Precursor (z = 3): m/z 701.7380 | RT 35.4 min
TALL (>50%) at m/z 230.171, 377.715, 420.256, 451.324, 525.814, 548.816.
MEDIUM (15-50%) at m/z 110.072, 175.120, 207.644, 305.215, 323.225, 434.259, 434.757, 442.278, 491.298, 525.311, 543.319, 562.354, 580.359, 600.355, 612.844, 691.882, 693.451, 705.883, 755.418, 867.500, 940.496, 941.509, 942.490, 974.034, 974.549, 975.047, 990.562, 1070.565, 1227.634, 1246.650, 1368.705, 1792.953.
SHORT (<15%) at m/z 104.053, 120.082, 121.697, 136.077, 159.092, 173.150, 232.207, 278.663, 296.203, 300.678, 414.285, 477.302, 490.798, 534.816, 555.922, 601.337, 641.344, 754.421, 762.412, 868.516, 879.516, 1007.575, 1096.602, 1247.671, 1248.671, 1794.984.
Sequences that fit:
1) [+304.2071]-DK[+304.2071]EDQWLEK[+304.2071] (confidence 0.99)
Calculated monoisotopic mass: 2102.1830 Da; Bond coverage: 6 of 8; From protein: Neural cell adhesion molecule 2 (Ncam2, O35136); Organism: Mus musculus; Observed mass: 2102.192 Da; Order not fixed by the main ion series: D1-E3
Matched peaks:
159.092 immonium W
305.215 tag ion
451.324 y1
491.298 b3++
548.816 b4++
562.354 y2-H2O
580.359 y2
612.844 b5++
693.451 y3
705.883 b6++
762.412 b7++
879.516 y4
990.562 y5-NH3
1007.575 y5
1096.602 b4

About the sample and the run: The sample was prepared from Mus musculus. Digestion: trypsin. Measured on Orbitrap Fusion Lumos.